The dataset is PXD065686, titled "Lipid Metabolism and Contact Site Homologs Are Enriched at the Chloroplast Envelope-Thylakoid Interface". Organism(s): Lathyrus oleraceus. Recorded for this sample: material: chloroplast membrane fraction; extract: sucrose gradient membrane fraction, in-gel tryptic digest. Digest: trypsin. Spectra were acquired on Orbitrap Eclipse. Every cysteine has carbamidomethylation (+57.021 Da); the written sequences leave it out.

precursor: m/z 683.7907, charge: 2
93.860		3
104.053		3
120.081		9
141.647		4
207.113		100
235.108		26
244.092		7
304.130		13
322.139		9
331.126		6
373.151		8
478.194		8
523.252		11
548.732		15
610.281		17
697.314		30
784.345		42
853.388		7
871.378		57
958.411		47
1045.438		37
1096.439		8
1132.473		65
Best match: SFSSSSSSSSSSSR - 99%
PTMs: none
Formula: C51H83N17O27
Calculated mass: 1365.5644 Da
Mass error: +1.8 ppm
Backbone bonds with an ion: 8 of 13
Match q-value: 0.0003
From protein: Myelin-associated oligodendrocyte basic protein (KIW84_030383, A0A9D5ATV1)
Taxon: Pisum sativum
Measured neutral mass: 1365.567 Da
Order not shown by the fragments: S1-F2, S10-R14
Ions assigned: 523.252 = y5, 610.281 = y6, 697.314 = y7, 784.345 = y8, 871.378 = y9, 958.411 = y10, 1045.438 = y11, 1132.473 = y12, 235.108 = b2, 322.139 = b3, 304.130 = b3-H2O, 478.194 = b5-H2O, 207.113 = a2, 120.081 = F immonium